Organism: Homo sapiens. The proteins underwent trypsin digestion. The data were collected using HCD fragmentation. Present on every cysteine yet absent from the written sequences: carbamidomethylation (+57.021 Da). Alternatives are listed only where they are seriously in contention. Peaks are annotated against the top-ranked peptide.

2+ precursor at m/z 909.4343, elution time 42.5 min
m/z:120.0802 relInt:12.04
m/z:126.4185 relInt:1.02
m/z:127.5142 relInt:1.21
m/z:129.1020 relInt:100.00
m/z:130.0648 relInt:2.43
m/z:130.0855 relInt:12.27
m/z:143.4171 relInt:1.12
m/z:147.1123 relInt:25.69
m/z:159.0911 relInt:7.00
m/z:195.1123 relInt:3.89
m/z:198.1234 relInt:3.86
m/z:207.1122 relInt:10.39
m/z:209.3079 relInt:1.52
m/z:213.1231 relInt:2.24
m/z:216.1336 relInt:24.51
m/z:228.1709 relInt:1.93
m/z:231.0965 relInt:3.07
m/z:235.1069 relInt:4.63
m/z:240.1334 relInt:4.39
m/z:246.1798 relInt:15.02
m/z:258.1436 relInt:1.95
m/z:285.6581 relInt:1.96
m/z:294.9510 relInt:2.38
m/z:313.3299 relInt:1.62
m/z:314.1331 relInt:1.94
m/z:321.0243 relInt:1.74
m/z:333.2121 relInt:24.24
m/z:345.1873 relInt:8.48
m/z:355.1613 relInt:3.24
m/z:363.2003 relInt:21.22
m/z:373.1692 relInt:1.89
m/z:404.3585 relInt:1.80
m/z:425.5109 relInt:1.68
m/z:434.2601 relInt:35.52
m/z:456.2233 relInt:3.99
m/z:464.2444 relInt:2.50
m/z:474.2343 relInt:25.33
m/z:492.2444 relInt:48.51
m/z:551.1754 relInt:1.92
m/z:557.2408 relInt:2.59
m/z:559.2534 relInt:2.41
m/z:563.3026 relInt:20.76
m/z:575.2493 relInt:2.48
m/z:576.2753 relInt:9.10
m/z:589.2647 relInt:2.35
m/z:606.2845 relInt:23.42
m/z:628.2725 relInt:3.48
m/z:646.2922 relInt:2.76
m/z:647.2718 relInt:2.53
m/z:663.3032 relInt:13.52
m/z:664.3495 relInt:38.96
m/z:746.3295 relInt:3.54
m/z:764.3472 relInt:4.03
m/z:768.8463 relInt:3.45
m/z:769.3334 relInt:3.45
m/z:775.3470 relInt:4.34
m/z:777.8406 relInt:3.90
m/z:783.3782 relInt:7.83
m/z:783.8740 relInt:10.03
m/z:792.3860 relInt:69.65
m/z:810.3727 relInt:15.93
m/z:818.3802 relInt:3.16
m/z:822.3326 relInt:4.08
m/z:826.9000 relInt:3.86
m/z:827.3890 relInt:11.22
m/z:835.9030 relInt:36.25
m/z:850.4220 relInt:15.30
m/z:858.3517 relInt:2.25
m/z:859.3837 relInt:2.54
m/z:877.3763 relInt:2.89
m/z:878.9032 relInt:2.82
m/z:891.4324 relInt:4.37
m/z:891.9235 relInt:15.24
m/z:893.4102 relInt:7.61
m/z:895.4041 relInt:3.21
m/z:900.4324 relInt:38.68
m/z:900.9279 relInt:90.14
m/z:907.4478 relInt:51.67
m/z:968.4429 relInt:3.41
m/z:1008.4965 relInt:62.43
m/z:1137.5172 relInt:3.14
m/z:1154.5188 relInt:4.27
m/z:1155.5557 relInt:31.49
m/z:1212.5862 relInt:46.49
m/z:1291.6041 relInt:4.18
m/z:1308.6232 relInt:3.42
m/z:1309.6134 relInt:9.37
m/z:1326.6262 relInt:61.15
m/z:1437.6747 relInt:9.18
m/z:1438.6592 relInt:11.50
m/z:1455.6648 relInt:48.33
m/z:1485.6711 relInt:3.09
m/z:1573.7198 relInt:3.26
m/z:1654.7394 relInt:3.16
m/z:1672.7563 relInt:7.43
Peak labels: y(1) at 147.1123, y(2) at 246.1798, y(3) at 333.2121, y(4) at 434.2601, y(5) at 563.3026, y(6) at 664.3495, y(7) at 850.4220, y(8) at 907.4478, y(9) at 1008.4965, y(10) at 1155.5557, y(11) at 1212.5862, y(12) at 1326.6262, y(13) at 1455.6648, y(14)++ at 792.3860, y(15)++ at 835.9030, b(2) at 235.1069, b(3) at 363.2003, b(4) at 492.2444, b(5) at 606.2845, b(6) at 663.3032, b(7) at 810.3727, b(9) at 968.4429, b(10) at 1154.5188, b(13) at 1485.6711, y(1)-H2O at 129.1020, y(1)-NH3 at 130.0855, y(2)-H2O at 228.1709, y(12)-H2O at 1308.6232, y(12)-NH3 at 1309.6134, y(13)-H2O at 1437.6747, y(13)-NH3 at 1438.6592, y(14)-H2O++ at 783.3782, y(14)-NH3++ at 783.8740, y(15)-H2O++ at 826.9000, b(3)-H2O at 345.1873, b(4)-H2O at 474.2343, b(5)-NH3 at 589.2647, b(8)-H2O at 893.4102, b(14)-H2O++ at 777.8406, b(15)-NH3 at 1654.7394, a(2) at 207.1122, precursor-H2O++ at 900.4324, precursor-NH3++ at 900.9279, SK-H2O internal at 198.1234, SK internal at 216.1336, TE internal at 231.0965, KE-H2O internal at 240.1334, KE internal at 258.1436, Imm-F at 120.0802, Imm-W at 159.0911
Likeliest peptide: FSKENGFTGWTETSVK 99%
Modifications: none | Elemental formula: C82H120N20O27 | Calculated monoisotopic mass: 1816.8632 Da | Mass error: -5.0 ppm | Share of listed intensity explained: 88% | Species: Homo sapiens | Neutral mass: 1816.854 Da